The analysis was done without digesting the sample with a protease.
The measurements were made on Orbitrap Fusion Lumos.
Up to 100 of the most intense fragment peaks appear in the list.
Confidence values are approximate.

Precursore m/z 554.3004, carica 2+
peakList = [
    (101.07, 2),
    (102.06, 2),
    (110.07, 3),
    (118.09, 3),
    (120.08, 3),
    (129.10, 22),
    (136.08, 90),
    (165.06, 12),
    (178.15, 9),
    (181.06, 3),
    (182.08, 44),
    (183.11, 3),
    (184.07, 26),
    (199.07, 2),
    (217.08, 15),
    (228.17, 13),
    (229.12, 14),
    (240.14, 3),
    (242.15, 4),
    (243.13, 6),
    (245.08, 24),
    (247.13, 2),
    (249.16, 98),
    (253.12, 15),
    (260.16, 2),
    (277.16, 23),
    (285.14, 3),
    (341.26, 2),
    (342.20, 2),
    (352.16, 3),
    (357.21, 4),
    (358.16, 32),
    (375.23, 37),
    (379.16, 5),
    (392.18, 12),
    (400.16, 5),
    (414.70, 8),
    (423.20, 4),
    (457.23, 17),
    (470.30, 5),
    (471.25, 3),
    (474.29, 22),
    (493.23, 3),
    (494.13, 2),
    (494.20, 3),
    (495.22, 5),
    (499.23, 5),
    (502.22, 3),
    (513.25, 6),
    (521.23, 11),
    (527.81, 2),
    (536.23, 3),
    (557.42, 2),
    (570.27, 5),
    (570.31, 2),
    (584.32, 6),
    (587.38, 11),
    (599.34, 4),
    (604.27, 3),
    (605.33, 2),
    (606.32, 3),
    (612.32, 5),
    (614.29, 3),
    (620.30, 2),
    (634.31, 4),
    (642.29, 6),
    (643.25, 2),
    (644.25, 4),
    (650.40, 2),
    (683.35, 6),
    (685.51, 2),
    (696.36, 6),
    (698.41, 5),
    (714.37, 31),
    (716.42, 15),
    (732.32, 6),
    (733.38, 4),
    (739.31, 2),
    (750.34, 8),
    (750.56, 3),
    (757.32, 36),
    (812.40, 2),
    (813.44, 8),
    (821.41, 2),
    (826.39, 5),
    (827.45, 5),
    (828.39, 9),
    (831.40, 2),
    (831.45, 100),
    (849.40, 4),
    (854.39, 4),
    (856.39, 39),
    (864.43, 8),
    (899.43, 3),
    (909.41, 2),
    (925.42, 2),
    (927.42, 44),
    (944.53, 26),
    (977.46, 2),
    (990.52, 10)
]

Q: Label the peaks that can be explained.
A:
118.09	y1 +V
247.13	y2 +E
375.23	y3 +K
474.29	y4 +V
587.38	y5 +I
716.42	y6 +E
831.45	y7 +D
944.53	y8 +L
277.16	b2 +YL
392.18	b3 +D
521.23	b4 +E
634.31	b5 +I
733.38	b6 +V
990.52	b8 +KE
229.12	y2-H2O
357.21	y3-H2O
698.41	y6-H2O
813.44	y7-H2O
249.16	a2
493.23	a4
606.32	a5
217.08	internal DE-CO
228.17	internal VK
243.13	internal EI
245.08	internal DE
341.26	internal IVK
342.20	internal EIV
358.16	internal LDE
457.23	internal DEIV
470.30	internal EIVK
471.25	internal LDEI
102.06	imm(E)
136.08	imm(Y)

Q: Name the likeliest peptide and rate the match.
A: YLDEIVKEV, 99%

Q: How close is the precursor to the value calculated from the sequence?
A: Theory gives m/z 554.3002; the error is then +0.3 ppm.

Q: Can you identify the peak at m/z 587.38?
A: That peak, m/z 587.38, is y5: the last 5 residues (IVKEV), charge 1+.

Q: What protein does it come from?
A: Nucleoprotein TPR (TPR, P12270), residues 422 to 430.